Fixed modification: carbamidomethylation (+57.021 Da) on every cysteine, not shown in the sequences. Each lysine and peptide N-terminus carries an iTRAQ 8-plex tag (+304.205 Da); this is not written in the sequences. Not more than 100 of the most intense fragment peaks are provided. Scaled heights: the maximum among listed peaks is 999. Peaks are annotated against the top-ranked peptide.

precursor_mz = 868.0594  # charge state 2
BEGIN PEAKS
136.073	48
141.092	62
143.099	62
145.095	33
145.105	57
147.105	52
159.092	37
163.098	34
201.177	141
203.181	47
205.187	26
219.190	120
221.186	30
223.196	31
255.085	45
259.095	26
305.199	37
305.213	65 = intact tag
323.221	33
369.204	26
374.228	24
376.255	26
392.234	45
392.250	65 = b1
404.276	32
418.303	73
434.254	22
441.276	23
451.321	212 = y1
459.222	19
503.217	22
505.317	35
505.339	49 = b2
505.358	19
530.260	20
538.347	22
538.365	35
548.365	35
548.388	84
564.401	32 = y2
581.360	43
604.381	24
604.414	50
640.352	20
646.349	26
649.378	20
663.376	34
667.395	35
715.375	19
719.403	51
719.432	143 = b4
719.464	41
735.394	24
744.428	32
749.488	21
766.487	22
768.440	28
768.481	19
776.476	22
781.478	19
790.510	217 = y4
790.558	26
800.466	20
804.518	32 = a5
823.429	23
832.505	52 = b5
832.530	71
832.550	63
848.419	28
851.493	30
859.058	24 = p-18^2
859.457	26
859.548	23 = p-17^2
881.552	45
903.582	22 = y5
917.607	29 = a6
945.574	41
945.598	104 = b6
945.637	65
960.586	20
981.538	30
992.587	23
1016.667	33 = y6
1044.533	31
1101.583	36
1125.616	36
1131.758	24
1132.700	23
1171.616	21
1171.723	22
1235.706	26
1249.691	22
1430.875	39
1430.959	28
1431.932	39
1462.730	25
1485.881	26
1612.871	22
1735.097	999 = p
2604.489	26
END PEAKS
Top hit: SLVDLLPEIK
Confidence: 0.99
Error: +16.7 ppm
Explained intensity: 41%
Cleavages seen: 7 of 9
Taxon: Arachis hypogaea
Neutral mass: 1734.104 Da
Stretches of unproven order: V3-D4, P7-E8

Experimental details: Sample organism: Arachis hypogaea. Conditions of this sample: run type: fraction series; material: shell; extract: high-pH reversed-phase peptide fraction; itraq channels: mixed treatment conditions. The digest was prepared with trypsin. Analysis was carried out on TripleTOF 5600.